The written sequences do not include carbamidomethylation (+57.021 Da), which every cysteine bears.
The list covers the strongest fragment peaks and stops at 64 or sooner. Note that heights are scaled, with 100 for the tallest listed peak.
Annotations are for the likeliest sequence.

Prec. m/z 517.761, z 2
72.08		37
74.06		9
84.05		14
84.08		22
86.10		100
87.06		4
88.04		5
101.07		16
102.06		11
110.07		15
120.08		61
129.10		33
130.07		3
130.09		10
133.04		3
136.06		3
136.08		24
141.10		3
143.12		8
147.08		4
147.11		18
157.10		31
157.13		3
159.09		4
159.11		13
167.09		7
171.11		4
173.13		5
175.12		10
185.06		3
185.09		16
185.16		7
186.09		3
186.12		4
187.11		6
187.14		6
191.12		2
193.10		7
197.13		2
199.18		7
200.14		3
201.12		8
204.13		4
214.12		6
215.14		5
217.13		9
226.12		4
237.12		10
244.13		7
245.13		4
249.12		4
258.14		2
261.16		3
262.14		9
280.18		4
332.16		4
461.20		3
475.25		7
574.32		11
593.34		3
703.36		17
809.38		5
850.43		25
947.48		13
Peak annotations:
y(1)	147.11
y(2)	262.14
y(4)	475.25
y(5)	574.32
y(6)	703.36
y(7)	850.43
y(8)	947.48
b(2)	185.09
b(3)	332.16
b(4)	461.20
y(1)-H2O	129.10
y(1)-NH3	130.09
y(2)-H2O	244.13
a(2)	157.10
imm V	72.08
imm E-H2O	84.05
imm K-NH3	84.08
imm N	87.06
imm D	88.04
imm E	102.06
imm F	120.08
Proposed peptide: SPFEVNVDK
Probability correct: 99%
Modified residues: none
Chemical formula: C46H71N11O16
Matched intensity: 50%
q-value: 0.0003
Source protein: Filamin-B (Flnb, Q80X90)
Organism: Mus musculus
Observed mass: 1033.507 Da
Residues whose order the peaks leave open: N6-V7

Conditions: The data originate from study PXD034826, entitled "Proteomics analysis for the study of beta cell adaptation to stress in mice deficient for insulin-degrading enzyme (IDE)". Derived from Mus musculus. Experimental condition: strain: NOD; material: pancreatic islets. Cleavage enzyme: trypsin. Analysis was carried out on timsTOF. Where isotope peaks gave a fragment's charge, it was converted to its singly charged m/z.